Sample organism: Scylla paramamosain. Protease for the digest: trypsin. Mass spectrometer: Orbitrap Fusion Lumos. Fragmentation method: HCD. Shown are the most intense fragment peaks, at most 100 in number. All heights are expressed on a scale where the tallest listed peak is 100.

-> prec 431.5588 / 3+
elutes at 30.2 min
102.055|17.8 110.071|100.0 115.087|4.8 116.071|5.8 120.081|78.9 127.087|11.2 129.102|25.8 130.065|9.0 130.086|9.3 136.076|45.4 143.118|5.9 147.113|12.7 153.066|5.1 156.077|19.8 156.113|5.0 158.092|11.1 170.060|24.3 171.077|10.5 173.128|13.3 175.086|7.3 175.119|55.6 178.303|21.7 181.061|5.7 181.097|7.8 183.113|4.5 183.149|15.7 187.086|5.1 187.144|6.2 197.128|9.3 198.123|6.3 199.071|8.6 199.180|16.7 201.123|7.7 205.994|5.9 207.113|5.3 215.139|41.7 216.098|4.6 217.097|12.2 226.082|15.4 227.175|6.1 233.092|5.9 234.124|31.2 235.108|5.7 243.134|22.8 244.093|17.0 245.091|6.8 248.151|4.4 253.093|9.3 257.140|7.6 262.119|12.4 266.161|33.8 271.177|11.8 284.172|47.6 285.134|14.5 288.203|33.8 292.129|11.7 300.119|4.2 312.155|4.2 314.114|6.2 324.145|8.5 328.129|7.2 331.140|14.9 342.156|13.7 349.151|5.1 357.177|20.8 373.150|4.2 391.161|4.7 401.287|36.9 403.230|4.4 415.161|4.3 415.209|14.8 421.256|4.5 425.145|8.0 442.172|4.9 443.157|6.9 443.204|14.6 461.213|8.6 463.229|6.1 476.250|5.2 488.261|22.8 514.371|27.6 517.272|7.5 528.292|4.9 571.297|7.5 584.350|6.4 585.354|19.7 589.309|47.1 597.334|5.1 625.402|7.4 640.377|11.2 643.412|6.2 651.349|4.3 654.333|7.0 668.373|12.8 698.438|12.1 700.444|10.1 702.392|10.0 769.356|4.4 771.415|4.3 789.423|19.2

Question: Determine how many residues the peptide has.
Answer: 11 amino acid residues.

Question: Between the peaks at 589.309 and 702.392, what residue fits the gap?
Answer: Here the gap is 113.083, a match for leucine or isoleucine (L/I) with its residue mass of 113.084.

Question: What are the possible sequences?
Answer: LENFSITGFHK (confident)

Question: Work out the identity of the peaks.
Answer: 147.113 y1 | 284.172 y2 | 488.261 y4 | 589.309 y5 | 702.392 y6 | 789.423 y7 | 243.134 b2 | 357.177 b3 | 129.102 y1-H2O | 130.086 y1-NH3 | 266.161 y2-H2O | 571.297 y5-H2O | 771.415 y7-H2O | 215.139 a2 | 331.140 int(NFS-H2O) | 342.156 int(GFH) | 349.151 int(NFS) | 373.150 int(ENF-H2O) | 391.161 int(ENF) | 443.204 int(TGFH) | 102.055 immonium E | 110.071 immonium H | 120.081 immonium F

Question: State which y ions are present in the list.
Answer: y1, y2, y4, y5, y6 and y7.